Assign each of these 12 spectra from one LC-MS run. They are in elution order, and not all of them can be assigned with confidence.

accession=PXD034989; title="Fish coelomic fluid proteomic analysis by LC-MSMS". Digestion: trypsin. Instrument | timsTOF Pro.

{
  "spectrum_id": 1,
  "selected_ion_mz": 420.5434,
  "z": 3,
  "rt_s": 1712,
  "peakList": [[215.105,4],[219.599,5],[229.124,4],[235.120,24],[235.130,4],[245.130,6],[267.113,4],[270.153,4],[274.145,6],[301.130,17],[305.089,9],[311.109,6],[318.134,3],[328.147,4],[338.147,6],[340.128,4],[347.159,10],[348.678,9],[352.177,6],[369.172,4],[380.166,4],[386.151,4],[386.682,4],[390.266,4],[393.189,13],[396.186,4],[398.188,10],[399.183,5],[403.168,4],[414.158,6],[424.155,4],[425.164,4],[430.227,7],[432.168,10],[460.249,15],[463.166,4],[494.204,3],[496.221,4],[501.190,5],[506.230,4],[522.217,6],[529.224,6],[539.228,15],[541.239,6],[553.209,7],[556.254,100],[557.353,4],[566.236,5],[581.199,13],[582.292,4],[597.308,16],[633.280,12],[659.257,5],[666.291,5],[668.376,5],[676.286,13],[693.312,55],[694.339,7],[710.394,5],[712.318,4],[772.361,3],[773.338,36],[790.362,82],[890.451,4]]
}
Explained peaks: 393.189 y3 +MSR | 556.254 y4 +Y | 693.312 y5 +H | 347.159 y5^2+ | 790.362 y6 +P | 539.228 y4-NH3 | 676.286 y5-NH3 | 772.361 y6-H2O | 773.338 y6-NH3 | 386.682 y6-H2O^2+ | 235.120 PH internal | 301.130 HY internal | 432.168 HYM internal | 529.224 PHYM internal
Interpretation: VVDGVPHYMSR
Chance of being right: 0.90
Other contenders: none close
Modified residues: none
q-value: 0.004
Protein: Zona pellucida glycoprotein d (zpd, A0A8C9Y5N5)

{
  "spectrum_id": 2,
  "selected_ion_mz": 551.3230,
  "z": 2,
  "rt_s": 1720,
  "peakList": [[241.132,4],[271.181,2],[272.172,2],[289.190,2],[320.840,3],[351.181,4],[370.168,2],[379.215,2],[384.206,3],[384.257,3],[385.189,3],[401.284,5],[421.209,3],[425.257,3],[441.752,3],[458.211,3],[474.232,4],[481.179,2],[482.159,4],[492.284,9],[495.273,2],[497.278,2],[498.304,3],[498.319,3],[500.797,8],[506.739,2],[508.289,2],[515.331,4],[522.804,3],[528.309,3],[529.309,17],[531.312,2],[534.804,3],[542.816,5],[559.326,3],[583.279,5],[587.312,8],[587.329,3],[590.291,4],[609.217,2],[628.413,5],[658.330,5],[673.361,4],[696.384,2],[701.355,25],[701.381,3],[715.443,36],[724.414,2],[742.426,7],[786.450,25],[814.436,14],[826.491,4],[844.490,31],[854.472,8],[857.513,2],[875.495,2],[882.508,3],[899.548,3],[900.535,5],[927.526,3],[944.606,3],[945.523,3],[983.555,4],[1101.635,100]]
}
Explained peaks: 401.284 y3 +IIR | 515.331 y4 +N | 628.413 y5 +I | 715.443 y6 +S | 844.490 y7 +E | 500.797 y8^2+ +R | 474.232 b4 | 587.312 b5 +I | 701.355 b6 +N | 351.181 b6^2+ | 814.436 b7 +I | 927.526 b8 +I | 384.257 y3-NH3 | 498.304 y4-NH3 | 983.555 y8-NH3 | 492.284 y8-NH3^2+ | 241.132 b2-NH3 | 370.168 b3-NH3 | 673.361 a6 | 542.816 precursor-NH3^2+ | 1101.635 precursor
Interpretation: TRESINIIR
Chance of being right: 0.99
Other contenders: none close
Modified residues: none
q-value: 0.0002
Protein: Prothrombin (f2, A0A8C9Y2Z2)

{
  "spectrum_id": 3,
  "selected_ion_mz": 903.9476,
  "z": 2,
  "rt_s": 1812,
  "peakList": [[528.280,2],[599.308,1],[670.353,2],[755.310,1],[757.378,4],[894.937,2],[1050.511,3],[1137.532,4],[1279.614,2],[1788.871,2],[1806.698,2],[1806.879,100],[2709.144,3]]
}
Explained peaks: 755.310 y6 | 1050.511 y9 +PVV | 1137.532 y10 +S | 1279.614 y12 +AA | 528.280 b5 | 599.308 b6 +A | 670.353 b7 +A | 757.378 b8 +S | 894.937 precursor-H2O^2+ | 1806.879 precursor
Interpretation: KAEQAAASPVVC(cam)YAADR
Chance of being right: 0.90
Other contenders: none close
Modified residues: carbamidomethylation on C12
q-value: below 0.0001
Protein: Follistatin-related protein 1 (LOC116047025, A0A8D0A5P6)

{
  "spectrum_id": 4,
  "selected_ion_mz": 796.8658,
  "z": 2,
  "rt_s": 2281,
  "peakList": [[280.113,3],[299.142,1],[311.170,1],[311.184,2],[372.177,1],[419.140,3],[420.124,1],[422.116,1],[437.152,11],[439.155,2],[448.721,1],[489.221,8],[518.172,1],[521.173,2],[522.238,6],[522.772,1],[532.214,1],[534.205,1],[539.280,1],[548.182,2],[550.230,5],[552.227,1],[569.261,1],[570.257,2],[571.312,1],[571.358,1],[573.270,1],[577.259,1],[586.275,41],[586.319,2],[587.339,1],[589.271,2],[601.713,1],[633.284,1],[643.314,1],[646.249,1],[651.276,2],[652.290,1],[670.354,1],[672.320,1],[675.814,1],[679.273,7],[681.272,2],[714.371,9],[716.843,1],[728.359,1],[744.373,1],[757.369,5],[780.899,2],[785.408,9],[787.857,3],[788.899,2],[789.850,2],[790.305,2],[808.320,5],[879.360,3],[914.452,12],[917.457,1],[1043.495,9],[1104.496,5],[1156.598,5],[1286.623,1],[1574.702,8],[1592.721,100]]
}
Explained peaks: 489.221 y4 | 586.275 y5 +P | 714.371 y6 +K | 785.408 y7 +A | 914.452 y8 +E | 1043.495 y9 +E | 1156.598 y10 +L | 643.314 y11^2+ +E | 716.843 y12^2+ +F | 437.152 b3 +C(cam)FE | 550.230 b4 +L | 679.273 b5 +E | 808.320 b6 +E | 879.360 b7 +A | 1104.496 b9 +KP | 448.721 y8-H2O^2+ | 419.140 b3-H2O | 532.214 b4-H2O | 790.305 b6-H2O | 280.113 a2 | 522.238 a4 | 651.276 a5 | 787.857 precursor-H2O^2+ | 1592.721 precursor | 372.177 ELE internal
Interpretation: C(cam)FELEEAKPPGC(cam)R
Chance of being right: 0.99
Other contenders: none close
Modified residues: carbamidomethylation on C1 and carbamidomethylation on C12
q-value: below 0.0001
Protein: Ectonucleotide pyrophosphatase/phosphodiesterase 2 (LOC116055694, A0A8C9XMB3)

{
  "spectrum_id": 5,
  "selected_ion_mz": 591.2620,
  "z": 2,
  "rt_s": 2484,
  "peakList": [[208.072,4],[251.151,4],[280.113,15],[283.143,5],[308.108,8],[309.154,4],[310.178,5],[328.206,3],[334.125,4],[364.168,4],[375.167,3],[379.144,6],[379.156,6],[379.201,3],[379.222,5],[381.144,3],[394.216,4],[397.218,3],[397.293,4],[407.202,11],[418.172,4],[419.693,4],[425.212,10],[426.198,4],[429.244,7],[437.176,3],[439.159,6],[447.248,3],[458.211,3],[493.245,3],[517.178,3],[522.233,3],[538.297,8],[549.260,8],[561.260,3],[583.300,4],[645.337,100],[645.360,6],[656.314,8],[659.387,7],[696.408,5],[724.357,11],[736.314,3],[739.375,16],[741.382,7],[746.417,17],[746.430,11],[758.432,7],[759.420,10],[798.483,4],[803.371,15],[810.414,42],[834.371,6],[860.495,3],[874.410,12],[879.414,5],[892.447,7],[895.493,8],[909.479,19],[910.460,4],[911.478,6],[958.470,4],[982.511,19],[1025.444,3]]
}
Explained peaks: 493.245 y4 | 656.314 y5 +Y | 803.371 y6 +F | 874.410 y7 +A | 308.108 b2 +C(cam)F | 379.144 b3 +A | 429.244 y4-CH4SO | 739.375 y6-CH4SO | 810.414 y7-CH4SO | 280.113 a2
Interpretation: C(cam)FAFYM(ox)QAK
Chance of being right: 0.90
Other contenders: none close
Modified residues: carbamidomethylation on C1 and oxidation on M6
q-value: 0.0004

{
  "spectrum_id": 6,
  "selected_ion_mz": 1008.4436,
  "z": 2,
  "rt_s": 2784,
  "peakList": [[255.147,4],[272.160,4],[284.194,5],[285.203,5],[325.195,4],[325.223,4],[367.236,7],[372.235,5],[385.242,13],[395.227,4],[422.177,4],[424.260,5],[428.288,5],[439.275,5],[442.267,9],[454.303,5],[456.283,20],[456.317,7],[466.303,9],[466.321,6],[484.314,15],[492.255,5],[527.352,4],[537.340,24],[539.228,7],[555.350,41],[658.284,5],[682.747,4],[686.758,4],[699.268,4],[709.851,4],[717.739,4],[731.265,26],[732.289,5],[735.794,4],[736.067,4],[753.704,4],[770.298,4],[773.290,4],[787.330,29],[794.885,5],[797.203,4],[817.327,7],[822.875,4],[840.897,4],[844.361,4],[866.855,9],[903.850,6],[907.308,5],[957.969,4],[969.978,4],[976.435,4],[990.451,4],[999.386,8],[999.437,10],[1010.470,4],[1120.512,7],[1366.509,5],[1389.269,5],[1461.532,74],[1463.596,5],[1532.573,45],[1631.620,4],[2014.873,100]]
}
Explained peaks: 539.228 y4 | 682.747 y11^2+ | 1461.532 y12 +P | 731.265 y12^2+ | 1532.573 y13 +A | 1631.620 y14 +V | 866.855 y15^2+ +T | 284.194 b3 +IVA | 385.242 b4 +T | 484.314 b5 +V | 555.350 b6 +A | 699.268 y12-CH4SO^2+ | 367.236 b4-H2O | 466.303 b5-H2O | 537.340 b6-H2O | 456.317 a5 | 527.352 a6 | 976.435 precursor-CH4SO^2+ | 999.437 precursor-H2O^2+ | 272.160 VAT internal
Interpretation: IVATVAPC(cam)C(cam)SGDM(ox)VTC(cam)MK
Chance of being right: 0.90
Other contenders: none close
Modified residues: carbamidomethylation on C8, carbamidomethylation on C9, oxidation on M13 and carbamidomethylation on C16

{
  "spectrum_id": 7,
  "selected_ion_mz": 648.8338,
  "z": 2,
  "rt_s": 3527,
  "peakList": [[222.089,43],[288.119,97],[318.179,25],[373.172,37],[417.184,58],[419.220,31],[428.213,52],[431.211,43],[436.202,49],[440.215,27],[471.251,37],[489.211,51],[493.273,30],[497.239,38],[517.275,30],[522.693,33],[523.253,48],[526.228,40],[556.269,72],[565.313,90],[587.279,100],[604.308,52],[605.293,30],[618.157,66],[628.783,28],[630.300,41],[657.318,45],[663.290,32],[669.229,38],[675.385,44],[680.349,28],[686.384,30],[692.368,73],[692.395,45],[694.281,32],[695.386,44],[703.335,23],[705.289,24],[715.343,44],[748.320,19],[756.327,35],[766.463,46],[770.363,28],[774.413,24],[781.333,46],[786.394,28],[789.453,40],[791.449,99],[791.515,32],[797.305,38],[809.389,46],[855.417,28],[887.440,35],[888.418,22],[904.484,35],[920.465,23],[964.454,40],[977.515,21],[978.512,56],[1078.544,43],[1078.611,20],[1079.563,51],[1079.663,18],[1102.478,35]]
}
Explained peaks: 493.273 y4 | 692.368 y6 +QA | 791.449 y7 +V | 920.465 y8 +E | 977.515 y9 +G | 1078.544 y10 +T | 605.293 b6 | 774.413 y7-NH3 | 604.308 y11-H2O^2+ | 587.279 b6-H2O | 715.343 b7-H2O | 288.119 TGE internal | 428.213 EVQA internal
Interpretation: AFTGEVQAAFQK
Chance of being right: 0.99
Other contenders: none close
Modified residues: none
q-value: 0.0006
Protein: Hemoglobin beta embryonic-1.1 (LOC116059737, A0A8C9WX19)

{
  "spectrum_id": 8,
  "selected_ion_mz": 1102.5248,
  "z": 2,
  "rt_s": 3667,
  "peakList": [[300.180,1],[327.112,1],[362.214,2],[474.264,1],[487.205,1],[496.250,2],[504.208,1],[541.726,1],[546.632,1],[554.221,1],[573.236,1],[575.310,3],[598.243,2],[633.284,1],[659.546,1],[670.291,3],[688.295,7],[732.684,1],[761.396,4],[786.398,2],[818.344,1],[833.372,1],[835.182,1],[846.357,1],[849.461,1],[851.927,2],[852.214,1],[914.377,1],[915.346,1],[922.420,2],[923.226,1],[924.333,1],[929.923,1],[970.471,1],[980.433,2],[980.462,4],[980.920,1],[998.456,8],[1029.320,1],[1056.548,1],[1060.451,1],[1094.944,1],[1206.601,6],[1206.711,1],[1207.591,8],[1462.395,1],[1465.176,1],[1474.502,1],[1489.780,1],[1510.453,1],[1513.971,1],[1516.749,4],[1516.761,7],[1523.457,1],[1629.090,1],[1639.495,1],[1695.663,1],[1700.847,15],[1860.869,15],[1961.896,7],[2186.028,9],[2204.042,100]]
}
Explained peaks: 474.264 y5 | 575.310 y6 +T | 761.396 y7 +W | 1206.601 y11 | 1516.749 y14 +PNV | 1700.847 y16 +PS | 1860.869 y17 +C(cam) | 1961.896 y18 +T | 504.208 b4 | 688.295 b6 +PS | 998.456 b9 +PNV | 922.420 y17-NH3^2+ | 670.291 b6-H2O | 980.462 b9-H2O | 2204.042 precursor
Interpretation: EITC(cam)PSPNVPNAYWTGAQAK
Chance of being right: 0.90
Other contenders: none close
Modified residues: carbamidomethylation on C4
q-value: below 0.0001
Protein: Sushi domain-containing protein (A0A8D0ALH5)

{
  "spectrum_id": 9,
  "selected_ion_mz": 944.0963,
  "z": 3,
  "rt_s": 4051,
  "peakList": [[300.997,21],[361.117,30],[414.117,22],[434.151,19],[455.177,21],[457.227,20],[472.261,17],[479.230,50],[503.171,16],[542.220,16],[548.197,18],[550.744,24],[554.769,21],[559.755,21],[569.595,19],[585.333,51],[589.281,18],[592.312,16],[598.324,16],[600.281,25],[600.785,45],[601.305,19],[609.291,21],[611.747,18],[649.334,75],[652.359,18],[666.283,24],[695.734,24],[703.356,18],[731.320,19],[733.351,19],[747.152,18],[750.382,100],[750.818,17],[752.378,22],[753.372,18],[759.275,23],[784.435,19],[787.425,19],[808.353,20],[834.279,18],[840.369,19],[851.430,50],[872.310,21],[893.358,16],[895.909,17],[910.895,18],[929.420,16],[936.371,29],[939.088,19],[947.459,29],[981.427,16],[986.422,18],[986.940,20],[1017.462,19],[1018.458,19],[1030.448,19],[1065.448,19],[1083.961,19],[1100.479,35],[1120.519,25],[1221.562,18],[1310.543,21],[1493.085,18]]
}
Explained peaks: 479.230 y4 | 592.312 y5 +I | 649.334 y6 +G | 750.382 y7 +T | 851.430 y8 +T | 750.818 y13^2+ | 598.324 b5 | 1017.462 b8 +C(cam)C(cam)V | 585.333 y6-CH4SO | 733.351 y7-NH3 | 947.459 y9-CH4SO | 1100.479 b9-H2O | 361.117 DNM internal | 457.227 VLED internal | 548.197 QC(cam)C(cam)V internal | 1018.458 b8 M+1
Interpretation: IVQEQC(cam)C(cam)VTVLEDNMC(cam)TTGINM(ox)AK
Chance of being right: 0.90
Other contenders: none close
Modified residues: carbamidomethylation on C6, carbamidomethylation on C7, carbamidomethylation on C16 and oxidation on M22
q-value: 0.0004
Protein: Fibulin-1 (fbln1, A0A8D0D4E3)

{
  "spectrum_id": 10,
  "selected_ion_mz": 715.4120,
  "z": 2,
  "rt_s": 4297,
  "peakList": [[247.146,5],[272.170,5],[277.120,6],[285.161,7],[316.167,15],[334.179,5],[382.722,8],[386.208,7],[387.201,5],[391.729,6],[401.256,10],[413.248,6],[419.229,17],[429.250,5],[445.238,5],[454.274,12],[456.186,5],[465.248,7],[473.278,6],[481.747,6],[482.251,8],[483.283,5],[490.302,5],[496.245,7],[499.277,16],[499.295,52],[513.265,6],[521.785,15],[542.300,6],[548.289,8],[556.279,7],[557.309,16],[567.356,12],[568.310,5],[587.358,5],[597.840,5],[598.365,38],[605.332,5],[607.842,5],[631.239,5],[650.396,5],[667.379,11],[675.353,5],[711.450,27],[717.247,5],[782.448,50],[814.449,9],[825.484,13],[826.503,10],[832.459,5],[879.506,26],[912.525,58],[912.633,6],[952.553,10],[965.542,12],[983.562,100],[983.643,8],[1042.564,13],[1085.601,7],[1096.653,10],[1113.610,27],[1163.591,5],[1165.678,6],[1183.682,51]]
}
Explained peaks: 499.295 y4 | 598.365 y5 +V | 711.450 y6 +L | 825.484 y7 +N | 413.248 y7^2+ | 912.525 y8 +S | 983.562 y9 +A | 1096.653 y10 +I | 1183.682 y11 +S | 247.146 b2 +VF | 334.179 b3 +S | 605.332 b6 +IAS | 832.459 b8 +NL | 965.542 y9-H2O | 483.283 y9-H2O^2+ | 1165.678 y11-H2O | 316.167 b3-H2O | 429.250 b4-H2O | 814.449 b8-H2O | 419.229 FSIA internal
Interpretation: VFSIASNLVPVQR
Chance of being right: 0.99
Other contenders: none close
Modified residues: none
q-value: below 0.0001
Protein: Complement C3-like (LOC116042833, A0A8C9X3F2)

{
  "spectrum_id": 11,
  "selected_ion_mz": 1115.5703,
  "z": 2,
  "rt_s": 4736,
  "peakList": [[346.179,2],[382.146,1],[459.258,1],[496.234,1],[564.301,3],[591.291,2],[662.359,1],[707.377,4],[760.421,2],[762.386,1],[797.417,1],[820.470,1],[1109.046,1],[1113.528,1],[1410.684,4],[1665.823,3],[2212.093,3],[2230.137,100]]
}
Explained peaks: 591.291 y5 | 1410.684 y13 | 762.386 y14^2+ +L | 382.146 b3 +SYM | 707.377 b6 +LLV | 820.470 b7 +L | 2230.137 precursor
Interpretation: SYMLLVLPHEGASLQDIESK
Chance of being right: 0.60
Other contenders: none close

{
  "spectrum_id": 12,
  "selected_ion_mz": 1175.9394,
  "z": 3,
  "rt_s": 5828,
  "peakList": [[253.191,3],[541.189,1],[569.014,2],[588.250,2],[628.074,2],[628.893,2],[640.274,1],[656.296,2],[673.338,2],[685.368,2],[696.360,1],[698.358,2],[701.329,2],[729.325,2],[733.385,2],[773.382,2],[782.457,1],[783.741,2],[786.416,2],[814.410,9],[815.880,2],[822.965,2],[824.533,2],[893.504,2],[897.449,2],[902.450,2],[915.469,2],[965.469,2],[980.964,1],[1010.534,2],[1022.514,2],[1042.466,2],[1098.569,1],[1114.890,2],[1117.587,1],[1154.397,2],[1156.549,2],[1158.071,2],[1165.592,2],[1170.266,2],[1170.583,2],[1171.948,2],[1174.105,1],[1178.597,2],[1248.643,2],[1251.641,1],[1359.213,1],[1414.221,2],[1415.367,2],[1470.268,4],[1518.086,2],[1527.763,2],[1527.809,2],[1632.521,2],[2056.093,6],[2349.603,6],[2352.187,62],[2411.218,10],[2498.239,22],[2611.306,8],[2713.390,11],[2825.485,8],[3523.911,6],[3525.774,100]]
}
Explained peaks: 733.385 y6 | 815.880 y14^2+ | 2411.218 y22 | 2498.239 y23 +S | 2611.306 y24 +I | 2825.485 y26 +LT | 588.250 b6 | 701.329 b7 +L | 814.410 b8 +L | 915.469 b9 +T | 897.449 b9-H2O | 1010.534 b10-H2O | 1251.641 b13-H2O | 786.416 a8 | 1170.266 precursor-NH3^3+ | 3525.774 precursor
Interpretation: ALAGC(cam)DLLTISPGLLAELSQDHSTVTEMLNVEK
Chance of being right: 0.90
Other contenders: none close
Modified residues: carbamidomethylation on C5
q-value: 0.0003
Protein: Transaldolase (taldo1, A0A8C9ZCV5)